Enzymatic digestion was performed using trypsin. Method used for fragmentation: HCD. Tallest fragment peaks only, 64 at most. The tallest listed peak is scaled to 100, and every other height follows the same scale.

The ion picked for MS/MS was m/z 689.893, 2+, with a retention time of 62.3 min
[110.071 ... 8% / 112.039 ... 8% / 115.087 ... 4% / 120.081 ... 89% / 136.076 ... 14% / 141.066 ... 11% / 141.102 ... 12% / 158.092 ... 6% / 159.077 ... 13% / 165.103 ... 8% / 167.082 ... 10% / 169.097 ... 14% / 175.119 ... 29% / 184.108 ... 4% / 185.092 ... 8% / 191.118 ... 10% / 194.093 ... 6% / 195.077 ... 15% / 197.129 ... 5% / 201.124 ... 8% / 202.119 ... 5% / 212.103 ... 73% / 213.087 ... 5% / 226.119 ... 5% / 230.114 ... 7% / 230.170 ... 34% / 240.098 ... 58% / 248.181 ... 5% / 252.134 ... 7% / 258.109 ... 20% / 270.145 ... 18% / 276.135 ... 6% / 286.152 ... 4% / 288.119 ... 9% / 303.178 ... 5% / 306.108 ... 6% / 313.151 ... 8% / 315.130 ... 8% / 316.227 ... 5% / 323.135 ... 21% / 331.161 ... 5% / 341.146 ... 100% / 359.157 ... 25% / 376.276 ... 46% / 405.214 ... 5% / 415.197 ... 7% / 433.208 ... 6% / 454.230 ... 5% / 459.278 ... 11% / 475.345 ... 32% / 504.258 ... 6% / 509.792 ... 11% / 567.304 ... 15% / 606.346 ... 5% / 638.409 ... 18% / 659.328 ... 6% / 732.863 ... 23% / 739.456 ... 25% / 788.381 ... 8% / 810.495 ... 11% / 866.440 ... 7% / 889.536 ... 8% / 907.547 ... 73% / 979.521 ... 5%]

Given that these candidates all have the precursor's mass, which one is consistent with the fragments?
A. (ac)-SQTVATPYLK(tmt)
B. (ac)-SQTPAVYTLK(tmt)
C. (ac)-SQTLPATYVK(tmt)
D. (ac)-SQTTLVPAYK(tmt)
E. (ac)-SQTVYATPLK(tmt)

C, which is (ac)-SQTLPATYVK(tmt). b and y ions matched to peaks: 3 for A, 3 for B, 8 for C, 3 for D and 3 for E.

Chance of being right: 99%
Peaks accounted for: Imm-Y at 136.076, internal PA-CO at 141.102, internal PA at 169.097, a2 at 230.114, tag ion at 230.170, b2-H2O at 240.098, internal PAT-H2O at 252.134, b2 at 258.109, internal PAT at 270.145, a3 at 331.161, b3-H2O at 341.146, b3 at 359.157, y1 at 376.276, internal PATY at 433.208, b4-H2O at 454.230, y2 at 475.345, y3 at 638.409, y4 at 739.456, y5 at 810.495, y6-H2O at 889.536, y6 at 907.547